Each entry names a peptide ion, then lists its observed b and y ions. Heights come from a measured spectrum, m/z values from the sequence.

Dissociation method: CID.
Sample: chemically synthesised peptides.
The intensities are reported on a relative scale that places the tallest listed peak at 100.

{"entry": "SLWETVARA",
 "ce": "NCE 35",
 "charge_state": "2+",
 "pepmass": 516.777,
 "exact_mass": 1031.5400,
 "ions": [[201.1234, 6, "b2+"], [246.1561, 3, "y2+"], [259.1583, 1, "y5++"], [317.1932, 14, "y3+"], [387.2027, 8, "b3+"], [416.2616, 8, "y4+"], [416.7192, 32, "y7++"], [472.2534, 100, "b8++"], [473.2613, 7, "y8++"], [617.2930, 3, "b5+"], [646.3519, 8, "y6+"], [716.3614, 9, "b6+"], [787.3985, 4, "b7+"], [832.4312, 14, "y7+"], [943.4996, 2, "b8+"]]}

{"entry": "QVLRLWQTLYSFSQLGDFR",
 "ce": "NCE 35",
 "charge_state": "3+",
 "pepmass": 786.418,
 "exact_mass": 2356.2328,
 "ions": [[228.1343, 1, "b2+"], [247.6215, 1, "y4++"], [249.1634, 1, "b4++"], [304.1635, 1, "y5++"], [322.1874, 81, "y2+"], [341.2183, 1, "b3+"], [368.1928, 1, "y6++"], [411.7089, 2, "y7++"], [437.2143, 44, "y3+"], [462.7743, 4, "b7++"], [485.2431, 5, "y8++"], [494.2358, 100, "y4+"], [497.3195, 4, "b4+"], [513.2982, 17, "b8++"], [528.7591, 5, "y9++"], [569.8402, 39, "b9++"], [607.3198, 67, "y5+"], [610.2908, 30, "y10++"], [610.4035, 30, "b5+"], [651.3719, 25, "b10++"], [694.8879, 22, "b11++"], [717.3566, 5, "y12++"], [735.3784, 39, "y6+"], [768.4221, 27, "b12++"], [796.4828, 7, "b6+"], [811.9381, 14, "b13++"], [822.4105, 79, "y7+"], [874.4255, 4, "y14++"], [875.9674, 59, "b14++"], [924.5414, 48, "b7+"], [930.9676, 2, "y15++"], [961.0201, 91, "b16++"], [969.4789, 34, "y8+"], [1009.0181, 4, "y16++"], [1018.5336, 66, "b17++"], [1025.5891, 6, "b8+"], [1056.5109, 59, "y9+"], [1065.5602, 7, "y17++"], [1092.0679, 40, "b18++"], [1115.0944, 2, "y18++"], [1138.6731, 24, "b9+"], [1219.5742, 50, "y10+"], [1301.7365, 11, "b10+"], [1332.6583, 1, "y11+"], [1388.7686, 3, "b11+"], [1433.7059, 1, "y12+"], [1535.8369, 2, "b12+"], [1561.7645, 1, "y13+"], [1622.8689, 1, "b13+"], [1750.9275, 1, "b14+"]]}

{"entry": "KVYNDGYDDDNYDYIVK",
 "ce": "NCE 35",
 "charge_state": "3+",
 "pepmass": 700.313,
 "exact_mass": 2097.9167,
 "ions": [[196.1206, 1, "b3++"], [228.1707, 4, "b2+"], [246.1812, 19, "y2+"], [310.6556, 1, "b5++"], [319.1814, 1, "y5++"], [339.1663, 2, "b6++"], [359.2653, 15, "y3+"], [391.2340, 18, "b3+"], [400.7131, 5, "y6++"], [420.6980, 3, "b7++"], [457.7346, 12, "y7++"], [478.2114, 13, "b8++"], [505.2769, 8, "b4+"], [515.2480, 10, "y8++"], [522.3286, 26, "y4+"], [535.7249, 9, "b9++"], [572.7615, 23, "y9++"], [593.2384, 50, "b10++"], [620.3038, 16, "b5+"], [630.2750, 34, "y10++"], [637.3555, 100, "y5+"], [650.2598, 36, "b11++"], [677.3253, 40, "b6+"], [711.8066, 2, "y11++"], [731.7915, 60, "b12++"], [740.3174, 10, "y12++"], [789.3050, 24, "b13++"], [797.8308, 7, "y13++"], [800.4189, 90, "y6+"], [840.3887, 58, "b7+"], [854.8523, 15, "y14++"], [870.8366, 24, "b14++"], [914.4618, 43, "y7+"], [927.3787, 59, "b15++"], [936.3840, 10, "y15++"], [955.4156, 34, "b8+"], [976.9129, 77, "b16++"], [985.9182, 1, "y16++"], [1029.4888, 18, "y8+"], [1070.4425, 15, "b9+"], [1144.5157, 13, "y9+"], [1185.4695, 10, "b10+"], [1259.5426, 10, "y10+"], [1299.5125, 5, "b11+"], [1462.5757, 1, "b12+"], [1479.6274, 1, "y12+"], [1577.6027, 1, "b13+"], [1594.6544, 1, "y13+"], [1708.6973, 3, "y14+"], [1853.7501, 1, "b15+"]]}

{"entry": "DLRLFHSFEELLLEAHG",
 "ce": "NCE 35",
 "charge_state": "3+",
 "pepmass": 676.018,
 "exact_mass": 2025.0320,
 "ions": [[193.1133, 1, "b3++"], [207.0926, 1, "y4++"], [213.0982, 4, "y2+"], [229.1183, 1, "b2+"], [263.6346, 1, "y5++"], [284.1353, 7, "y3+"], [320.1767, 2, "y6++"], [323.1896, 1, "b5++"], [376.7187, 1, "y7++"], [385.2194, 1, "b3+"], [391.7190, 10, "b6++"], [413.1779, 11, "y4+"], [435.2350, 15, "b7++"], [441.2400, 1, "y8++"], [498.3035, 1, "b4+"], [508.7693, 5, "b8++"], [526.2620, 26, "y5+"], [573.2905, 24, "b9++"], [579.2955, 1, "y10++"], [622.8115, 2, "y11++"], [637.8118, 100, "b10++"], [639.3461, 45, "y6+"], [645.3719, 21, "b5+"], [691.3409, 2, "y12++"], [694.3539, 55, "b11++"], [750.8959, 40, "b12++"], [752.4301, 27, "y7+"], [782.4308, 11, "b6+"], [807.4379, 21, "b13++"], [821.4172, 1, "y14++"], [869.4628, 3, "b7+"], [871.9592, 24, "b14++"], [881.4727, 12, "y8+"], [899.4678, 4, "y15++"], [907.4778, 15, "b15++"], [976.0073, 1, "b16++"], [1010.5153, 12, "y9+"], [1016.5312, 2, "b8+"], [1145.5739, 1, "b9+"], [1157.5837, 4, "y10+"], [1244.6157, 4, "y11+"], [1274.6165, 1, "b10+"], [1387.7004, 1, "b11+"], [1500.7845, 1, "b12+"], [1613.8687, 1, "b13+"]]}

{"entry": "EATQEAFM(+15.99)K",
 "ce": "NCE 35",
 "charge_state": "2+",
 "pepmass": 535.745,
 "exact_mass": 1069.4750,
 "ions": [[201.0870, 6, "b2+"], [294.1482, 38, "y2+"], [302.1347, 4, "b3+"], [321.1518, 1, "y5++"], [385.1811, 23, "y6++"], [430.1932, 7, "b4+"], [435.7049, 80, "y7++"], [441.2166, 87, "y3+"], [471.2235, 3, "y8++"], [512.2537, 100, "y4+"], [559.2358, 9, "b5+"], [630.2729, 6, "b6+"], [641.2963, 88, "y5+"], [769.3549, 21, "y6+"], [777.3414, 4, "b7+"], [870.4026, 21, "y7+"], [924.3768, 9, "b8+"], [941.4397, 1, "y8+"]]}